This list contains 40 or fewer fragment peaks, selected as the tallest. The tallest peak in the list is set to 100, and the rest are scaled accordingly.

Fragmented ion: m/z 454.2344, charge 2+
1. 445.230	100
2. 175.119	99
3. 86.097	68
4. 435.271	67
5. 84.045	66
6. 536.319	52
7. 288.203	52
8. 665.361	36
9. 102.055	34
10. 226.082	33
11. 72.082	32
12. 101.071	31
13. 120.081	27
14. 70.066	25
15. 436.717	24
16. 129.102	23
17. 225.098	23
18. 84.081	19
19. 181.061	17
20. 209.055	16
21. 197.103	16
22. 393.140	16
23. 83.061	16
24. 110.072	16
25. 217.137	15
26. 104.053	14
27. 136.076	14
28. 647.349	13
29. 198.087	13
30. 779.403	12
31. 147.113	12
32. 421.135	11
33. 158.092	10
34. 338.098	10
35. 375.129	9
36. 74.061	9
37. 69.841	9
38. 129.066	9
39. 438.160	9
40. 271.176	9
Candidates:
#1 QNETFIR	0.99
Mods: none
Elemental formula: C39H62N12O13
Precursor error: -1.9 ppm
Cleavages seen: 6 of 6
Interpreted peaks: immonium T = 74.061; immonium E-H2O = 84.045; immonium L/I = 86.097; a1 = 101.071; immonium E = 102.055; immonium F = 120.081; y1-NH3 = 158.092; y1 = 175.119; b2-H2O = 225.098; b2-NH3 = 226.082; y2-NH3 = 271.176; y2 = 288.203; y3 = 435.271; parent-H2O^2 = 445.230; y4 = 536.319; y5-H2O = 647.349; y5 = 665.361; y6 = 779.403

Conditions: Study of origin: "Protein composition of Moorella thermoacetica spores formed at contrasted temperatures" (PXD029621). The sample originates from Moorella thermoacetica ATCC 39073. Conditions of this sample: strain: ATCC 39073; material: spores; treatment: sporulation at 55 °C; medium: meat liver agar; extract: total spore protein extract. The sample was digested using trypsin. The measurements used Exactive Plus as the mass spectrometer and HCD for fragmentation.